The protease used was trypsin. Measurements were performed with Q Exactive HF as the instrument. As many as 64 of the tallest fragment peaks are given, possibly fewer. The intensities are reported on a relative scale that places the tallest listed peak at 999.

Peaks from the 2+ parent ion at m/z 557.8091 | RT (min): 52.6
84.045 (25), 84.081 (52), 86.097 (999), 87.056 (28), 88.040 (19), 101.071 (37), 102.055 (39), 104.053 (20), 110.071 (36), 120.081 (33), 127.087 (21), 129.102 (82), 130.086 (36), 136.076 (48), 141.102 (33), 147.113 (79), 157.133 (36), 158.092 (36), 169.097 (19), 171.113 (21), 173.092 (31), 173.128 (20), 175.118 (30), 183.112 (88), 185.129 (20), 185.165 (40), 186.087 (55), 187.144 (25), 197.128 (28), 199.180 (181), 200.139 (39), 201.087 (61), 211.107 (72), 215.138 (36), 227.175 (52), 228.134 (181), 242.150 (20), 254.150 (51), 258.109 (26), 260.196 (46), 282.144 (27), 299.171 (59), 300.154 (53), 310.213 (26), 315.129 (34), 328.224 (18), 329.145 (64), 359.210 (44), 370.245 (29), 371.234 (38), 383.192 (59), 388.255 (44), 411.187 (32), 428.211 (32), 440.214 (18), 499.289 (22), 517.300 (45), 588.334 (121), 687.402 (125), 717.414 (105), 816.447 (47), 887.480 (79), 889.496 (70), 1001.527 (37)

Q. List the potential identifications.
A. INAEVAEQLK
Match confidence: 0.99

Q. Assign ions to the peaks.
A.
- y1 +K, 147.113
- y2 +L, 260.196
- y3 +Q, 388.255
- y4 +E, 517.300
- y5 +A, 588.334
- y6 +V, 687.402
- y7 +E, 816.447
- y8 +A, 887.480
- y9 +N, 1001.527
- b2 +IN, 228.134
- b3 +A, 299.171
- b4 +E, 428.211
- y1-H2O, 129.102
- y1-NH3, 130.086
- y3-H2O, 370.245
- y4-H2O, 499.289
- b2-NH3, 211.107
- b3-NH3, 282.144
- b4-NH3, 411.187
- a2, 200.139
- int. NA-CO, 158.092
- int. VA, 171.113
- int. AE-CO, 173.092
- int. NA, 186.087
- int. AE, 201.087
- int. QL, 242.150
- int. EQ, 258.109
- int. AEV, 300.154
- int. NAE, 315.129
- int. AEQ, 329.145
- imm E-H2O, 84.045
- imm K-NH3, 84.081
- imm L/I, 86.097
- imm N, 87.056
- imm Q, 101.071
- imm E, 102.055

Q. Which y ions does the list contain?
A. y1, y2, y3, y4, y5, y6, y7, y8 and y9.

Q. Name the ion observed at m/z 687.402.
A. The ion at m/z 687.402 is y6, corresponding to the last 6 residues (VAEQLK), charge 1+.

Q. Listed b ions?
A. b2, b3 and b4.

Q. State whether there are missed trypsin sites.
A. None.